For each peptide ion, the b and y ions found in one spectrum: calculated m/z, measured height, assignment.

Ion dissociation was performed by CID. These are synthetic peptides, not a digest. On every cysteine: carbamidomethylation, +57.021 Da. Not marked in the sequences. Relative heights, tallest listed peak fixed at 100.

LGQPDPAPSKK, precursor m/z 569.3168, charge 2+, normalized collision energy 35
171.113 : 2 b2
275.208 : 1 y2
299.171 : 28 b3
314.195 : 3 y6++
362.240 : 1 y3
371.708 : 1 y7++
396.224 : 1 b4
420.235 : 7 y8++
459.293 : 13 y4
484.264 : 3 y9++
511.251 : 44 b5
512.775 : 17 y10++
530.330 : 1 y5
608.304 : 1 b6
627.382 : 100 y6
679.341 : 8 b7
742.409 : 3 y7
776.394 : 1 b8
839.462 : 91 y8
863.426 : 1 b9
967.521 : 1 y9
991.521 : 4 b10
1024.542 : 1 y10

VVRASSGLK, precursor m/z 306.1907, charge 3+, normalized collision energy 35
147.113 : 2 y1
159.113 : 1 y3++
178.126 : 1 b3++
199.144 : 5 b2
202.629 : 1 y4++
213.645 : 1 b4++
246.145 : 1 y5++
257.161 : 3 b5++
260.197 : 1 y2
281.663 : 1 y6++
317.218 : 2 y3
329.188 : 1 b7++
355.245 : 1 b3
359.714 : 53 y7++
385.730 : 1 b8++
404.250 : 4 y4
409.248 : 100 y8++
426.282 : 1 b4
491.282 : 1 y5
513.314 : 2 b5
562.320 : 1 y6
600.346 : 1 b6
657.368 : 1 b7

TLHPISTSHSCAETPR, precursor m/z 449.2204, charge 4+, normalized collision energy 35
136.589 : 2 y2++
175.119 : 6 y1
176.603 : 1 b3++
187.113 : 21 y3++
215.139 : 9 b2
225.129 : 1 b4++
272.172 : 37 y2
281.671 : 15 b5++
287.153 : 2 y5++
325.187 : 11 b6++
325.507 : 11 b9+++
352.198 : 27 b3
354.517 : 6 b10+++
367.169 : 4 y6++
373.219 : 63 y3
375.711 : 5 b7++
382.505 : 7 y10+++
410.685 : 14 y7++
411.516 : 14 y11+++
431.540 : 58 b12+++
474.554 : 18 b13+++
479.214 : 19 y8++
481.561 : 75 y13+++
487.756 : 8 b9++
502.262 : 28 y4
508.237 : 17 b14+++
522.730 : 21 y9++
527.248 : 93 y14+++
531.272 : 5 b10++
540.588 : 4 b15+++
562.335 : 11 b5
564.942 : 75 y15+++
573.254 : 71 y10++
573.299 : 71 y5
611.288 : 51 b11++
616.770 : 100 y11++
646.806 : 76 b12++
649.367 : 4 b6
673.312 : 3 y12++
711.328 : 37 b13++
721.838 : 41 y13++
733.330 : 4 y6
750.414 : 1 b7
761.851 : 1 b14++
810.378 : 1 b15++
820.362 : 3 y7
837.446 : 1 b8
957.421 : 1 y8
974.505 : 1 b9
1044.453 : 1 y9
1061.537 : 1 b10

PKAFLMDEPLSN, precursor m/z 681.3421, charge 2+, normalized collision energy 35
220.093 : 11 y2
226.155 : 6 b2
297.192 : 3 b3
333.177 : 5 y3
402.210 : 3 b7++
430.230 : 73 y4
444.261 : 14 b4
466.731 : 2 b8++
515.257 : 7 b9++
557.345 : 56 b5
559.272 : 24 y5
571.799 : 10 b10++
615.315 : 51 b11++
632.816 : 8 y11++
674.299 : 2 y6
688.385 : 27 b6
803.412 : 63 b7
805.340 : 26 y7
918.424 : 16 y8
932.455 : 100 b8
1029.507 : 6 b9
1065.492 : 4 y9
1136.529 : 6 y10
1142.591 : 66 b10
1229.623 : 15 b11
1264.624 : 1 y11

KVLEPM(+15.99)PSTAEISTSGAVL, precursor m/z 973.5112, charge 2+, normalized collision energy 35
302.207 : 1 y3
341.255 : 3 b3
359.229 : 1 y4
446.261 : 1 y5
470.297 : 7 b4
500.263 : 6 b9++
535.781 : 1 b10++
547.309 : 2 y6
567.350 : 2 b5
600.302 : 2 b11++
634.341 : 3 y7
700.361 : 3 b13++
714.385 : 7 b6
747.425 : 4 y8
750.884 : 2 b14++
794.400 : 7 b15++
811.438 : 2 b7
858.430 : 48 b17++
876.467 : 5 y9
898.470 : 20 b8
907.964 : 100 b18++
947.504 : 5 y10
999.518 : 2 b9
1048.552 : 1 y11
1070.555 : 5 b10
1135.584 : 1 y12
1199.598 : 6 b11
1232.637 : 3 y13
1312.682 : 10 b12
1379.672 : 2 y14
1399.714 : 2 b13
1476.725 : 7 y15
1500.761 : 3 b14
1587.793 : 2 b15
1605.768 : 3 y16
1644.815 : 1 b16
1715.852 : 1 b17
1718.852 : 1 y17
1817.920 : 1 y18

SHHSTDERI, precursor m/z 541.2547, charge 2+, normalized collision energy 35
225.098 : 59 b2
288.203 : 9 y2
362.157 : 10 b3
417.246 : 87 y3
429.209 : 50 y7++
449.189 : 4 b4
475.707 : 22 b8++
497.739 : 3 y8++
532.273 : 55 y4
550.237 : 1 b5
633.320 : 11 y5
665.264 : 45 b6
720.352 : 47 y6
794.306 : 2 b7
857.411 : 100 y7

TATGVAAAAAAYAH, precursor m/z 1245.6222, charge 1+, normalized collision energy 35
390.177 : 5 y3
430.230 : 8 b5
461.214 : 20 y4
501.267 : 8 b6
532.251 : 21 y5
572.304 : 16 b7
603.289 : 42 y6
643.341 : 19 b8
674.326 : 28 y7
714.378 : 46 b9
745.363 : 23 y8
785.415 : 67 b10
816.400 : 46 y9
856.452 : 83 b11
915.468 : 9 y10
972.490 : 36 y11
1019.516 : 100 b12
1073.537 : 52 y12
1090.553 : 81 b13
1144.575 : 8 y13

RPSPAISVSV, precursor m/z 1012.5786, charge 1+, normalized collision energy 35
341.193 : 12 b3
391.219 : 1 y4
438.246 : 10 b4
504.303 : 4 y5
509.283 : 12 b5
575.340 : 1 y6
622.367 : 17 b6
672.393 : 24 y7
709.399 : 23 b7
759.425 : 16 y8
808.468 : 31 b8
856.477 : 29 y9
895.500 : 100 b9

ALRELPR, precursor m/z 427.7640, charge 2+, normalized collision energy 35
175.119 : 31 y1
185.128 : 13 b2
235.640 : 1 b4++
272.172 : 43 y2
292.182 : 2 b5++
335.703 : 15 y5++
340.708 : 7 b6++
341.230 : 28 b3
385.256 : 72 y3
392.245 : 9 y6++
470.272 : 57 b4
514.298 : 68 y4
583.356 : 100 b5
670.399 : 2 y5
680.409 : 22 b6
783.484 : 1 y6

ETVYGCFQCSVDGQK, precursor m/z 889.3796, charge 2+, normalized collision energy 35
275.171 : 1 y2
330.166 : 3 b3
332.193 : 11 y3
397.179 : 1 y7++
447.220 : 24 y4
461.208 : 1 y8++
493.229 : 6 b4
546.288 : 6 y5
550.251 : 2 b5
614.758 : 2 y10++
633.320 : 22 y6
643.269 : 10 y11++
710.281 : 4 b6
724.800 : 100 y12++
774.334 : 22 y13++
793.351 : 38 y7
857.350 : 7 b7
921.409 : 21 y8
985.408 : 8 b8
1068.478 : 31 y9
1145.439 : 4 b9
1228.509 : 19 y10
1232.471 : 2 b10
1285.530 : 61 y11
1331.539 : 5 b11
1446.566 : 8 b12
1448.593 : 15 y12
1503.588 : 1 b13
1547.662 : 1 y13
1631.646 : 5 b14

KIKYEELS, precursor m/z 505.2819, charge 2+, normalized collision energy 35
219.134 : 2 y2
242.186 : 40 b2
267.176 : 1 b4++
348.177 : 2 y3
370.281 : 19 b3
384.692 : 5 y6++
396.219 : 7 b6++
441.234 : 75 y7++
452.761 : 50 b7++
477.219 : 100 y4
533.345 : 4 b4
640.282 : 15 y5
662.387 : 3 b5
768.377 : 88 y6
791.430 : 6 b6
881.461 : 53 y7
904.514 : 6 b7

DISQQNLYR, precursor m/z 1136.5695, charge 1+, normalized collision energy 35
316.150 : 1 b3
338.182 : 1 y2
444.209 : 1 b4
451.266 : 1 y3
565.309 : 2 y4
572.267 : 1 b5
686.310 : 2 b6
693.368 : 2 y5
799.394 : 3 b7
821.426 : 2 y6
908.458 : 4 y7
962.458 : 1 b8
1021.543 : 100 y8

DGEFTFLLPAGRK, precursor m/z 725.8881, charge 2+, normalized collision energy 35
302.098 : 4 b3
303.214 : 1 y2
321.208 : 1 y6++
360.235 : 3 y3
431.272 : 3 y4
449.167 : 3 b4
451.285 : 1 y8++
501.808 : 5 y9++
528.325 : 100 y5
550.214 : 3 b5
575.343 : 13 y10++
639.864 : 3 y11++
641.409 : 42 y6
652.835 : 1 b12++
668.375 : 42 y12++
697.283 : 6 b6
754.493 : 29 y7
810.367 : 14 b7
901.562 : 27 y8
923.451 : 10 b8
1002.609 : 17 y9
1020.504 : 1 b9
1091.541 : 1 b10
1148.562 : 1 b11
1149.678 : 3 y10
1278.720 : 1 y11
1304.663 : 2 b12